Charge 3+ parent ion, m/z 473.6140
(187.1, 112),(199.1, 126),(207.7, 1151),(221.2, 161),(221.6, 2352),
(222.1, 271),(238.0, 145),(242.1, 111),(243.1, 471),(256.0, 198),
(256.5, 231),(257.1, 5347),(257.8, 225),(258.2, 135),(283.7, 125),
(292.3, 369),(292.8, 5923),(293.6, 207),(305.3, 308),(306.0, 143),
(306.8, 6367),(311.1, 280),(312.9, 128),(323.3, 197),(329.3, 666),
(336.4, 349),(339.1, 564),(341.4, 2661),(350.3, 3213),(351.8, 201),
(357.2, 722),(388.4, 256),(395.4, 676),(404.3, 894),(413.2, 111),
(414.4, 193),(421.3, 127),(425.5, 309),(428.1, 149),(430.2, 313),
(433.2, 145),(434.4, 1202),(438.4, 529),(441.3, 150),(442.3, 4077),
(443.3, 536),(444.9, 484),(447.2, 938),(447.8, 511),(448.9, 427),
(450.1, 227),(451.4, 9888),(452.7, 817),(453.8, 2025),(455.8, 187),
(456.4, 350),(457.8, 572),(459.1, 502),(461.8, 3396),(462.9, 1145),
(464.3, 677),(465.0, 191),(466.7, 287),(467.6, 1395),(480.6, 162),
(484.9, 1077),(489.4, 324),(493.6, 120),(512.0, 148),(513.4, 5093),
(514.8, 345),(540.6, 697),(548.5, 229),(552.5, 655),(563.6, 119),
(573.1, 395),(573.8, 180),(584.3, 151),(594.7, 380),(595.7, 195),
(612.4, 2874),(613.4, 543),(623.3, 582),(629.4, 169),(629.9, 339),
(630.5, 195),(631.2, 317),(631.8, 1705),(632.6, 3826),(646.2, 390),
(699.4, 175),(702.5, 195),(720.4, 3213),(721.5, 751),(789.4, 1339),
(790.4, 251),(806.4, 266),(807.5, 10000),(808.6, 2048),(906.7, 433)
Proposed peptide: [+304.2071]-AHVPSDGK[+304.2071]
Chance of being right: 0.80
Other candidates: none in contention
Marked peaks:
- b_2(2+), 257.1
- b_3(2+), 306.8
- y_5(2+), 404.3
- y_1-NH3, 434.4
- b_6-H2O(2+), 447.2
- y_1, 451.4
- y_6(2+), 453.8
- b_6(2+), 456.4
- prec-H2O(3+), 467.6
- b_7(2+), 484.9
- b_2, 513.4
- b_3, 612.4
- b_3 isotope, 613.4
- y_3, 623.3
- y_5, 807.5
- y_5 isotope, 808.6

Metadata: The sample was sourced from Mus musculus. Experimental condition: material: retina; mixed conditions: nine mouse strains at 4, 12 and 18 months, both sexes, plus pooled carrier channel. The peptides come from proteins digested with trypsin. MS instrument: Orbitrap Eclipse | fragmentation: CID. Expect fragment mass errors of up to 0.5 m/z.